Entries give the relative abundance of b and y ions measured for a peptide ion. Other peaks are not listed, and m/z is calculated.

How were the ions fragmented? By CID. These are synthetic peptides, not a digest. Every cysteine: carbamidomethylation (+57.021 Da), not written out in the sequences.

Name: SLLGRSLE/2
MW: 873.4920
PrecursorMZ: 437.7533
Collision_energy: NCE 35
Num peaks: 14
148.060 8 y1
201.123 44 b2
261.145 2 y2
314.207 18 b3
337.695 53 y6^2
348.177 2 y3
364.227 6 b7^2
371.229 1 b4
394.237 4 y7^2
527.330 3 b5
561.299 47 y5
614.362 2 b6
674.383 100 y6
727.446 25 b7

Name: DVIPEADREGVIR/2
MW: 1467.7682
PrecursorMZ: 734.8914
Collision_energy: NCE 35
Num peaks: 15
365.222 19 y6^2
444.293 11 y4
458.254 13 y8^2
541.759 3 b10^2
554.282 2 b5
571.302 27 y10^2
573.336 8 y5
627.844 6 y11^2
677.378 100 y12^2
896.447 2 b8
1025.490 8 b9
1082.511 3 b10
1141.596 4 y10
1181.580 2 b11
1294.664 9 b12

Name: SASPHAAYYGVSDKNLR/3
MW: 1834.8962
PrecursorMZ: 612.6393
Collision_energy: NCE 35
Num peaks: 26
246.108 4 b3
265.674 6 y4^2
366.704 7 y6^2
402.246 4 y3
416.238 3 y7^2
444.749 4 y8^2
480.220 3 b5
503.225 1 b10^2
526.280 7 y9^2
551.257 3 b6
596.275 3 b12^2
607.812 3 y10^2
643.330 16 y11^2
645.368 7 y5
678.849 44 y12^2
732.400 19 y6
747.378 33 y13^2
785.358 3 b8
795.905 100 y14^2
831.468 4 y7
839.421 39 y15^2
888.490 4 y8
948.421 3 b9
1005.442 6 b10
1104.511 1 b11
1306.570 1 b13

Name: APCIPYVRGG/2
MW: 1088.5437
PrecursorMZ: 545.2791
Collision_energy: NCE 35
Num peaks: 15
169.097 1 b2
289.162 3 y3
324.677 2 y6^2
329.128 17 b3
388.230 1 y4
442.212 36 b4
461.234 4 y8^2
479.252 3 b8^2
507.763 5 b9^2
509.761 26 y9^2
551.294 1 y5
648.346 100 y6
761.430 12 y7
801.396 2 b7
921.461 8 y8

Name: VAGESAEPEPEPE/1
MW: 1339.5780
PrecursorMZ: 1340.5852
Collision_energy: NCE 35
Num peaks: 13
471.209 17 y4
644.289 13 b7
697.304 100 y6
741.341 3 b8
826.346 10 y7
870.384 58 b9
897.384 5 y8
967.437 2 b10
984.416 7 y9
1096.479 79 b11
1113.458 2 y10
1170.480 16 y11
1193.532 5 b12

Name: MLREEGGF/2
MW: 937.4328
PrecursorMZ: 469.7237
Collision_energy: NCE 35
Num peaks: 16
166.086 55 y1
223.108 27 y2
245.132 18 b2
280.129 16 y3
358.673 1 b6^2
387.184 5 b7^2
401.233 16 b3
404.203 1 y7^2
409.172 6 y4
530.276 12 b4
538.214 4 y5
659.318 54 b5
694.315 90 y6
716.340 45 b6
773.361 100 b7
807.400 31 y7

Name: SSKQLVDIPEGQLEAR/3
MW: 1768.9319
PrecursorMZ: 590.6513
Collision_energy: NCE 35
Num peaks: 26
246.156 3 y2
322.192 1 b6^2
375.199 4 y3
379.706 3 b7^2
436.248 18 b8^2
450.233 100 y8^2
484.774 5 b9^2
488.283 3 y4
506.775 5 y9^2
544.309 3 b5
549.295 6 b10^2
564.288 4 y10^2
577.806 4 b11^2
613.822 2 y11^2
616.341 2 y5
641.836 4 b12^2
643.377 7 b6
670.364 1 y12^2
673.363 7 y6
698.378 6 b13^2
758.404 11 b7
762.899 7 b14^2
798.417 2 b15^2
802.405 3 y7
871.488 37 b8
899.458 34 y8

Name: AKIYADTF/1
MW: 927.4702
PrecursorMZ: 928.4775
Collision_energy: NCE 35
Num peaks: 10
313.223 4 b3
382.161 2 y3
453.198 2 y4
476.287 23 b4
547.324 40 b5
616.261 30 y5
662.351 82 b6
729.345 17 y6
763.398 100 b7
857.440 4 y7

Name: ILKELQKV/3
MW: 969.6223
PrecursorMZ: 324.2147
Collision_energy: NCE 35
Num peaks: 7
227.175 7 b2
246.181 11 y2
308.687 2 y5^2
372.734 51 y6^2
374.240 1 y3
429.276 100 y7^2
616.366 2 y5

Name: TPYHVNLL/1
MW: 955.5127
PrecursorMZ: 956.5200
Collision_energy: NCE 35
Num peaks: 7
499.230 16 b4
595.356 49 y5
598.298 44 b5
712.341 21 b6
758.420 25 y6
825.425 100 b7
855.472 4 y7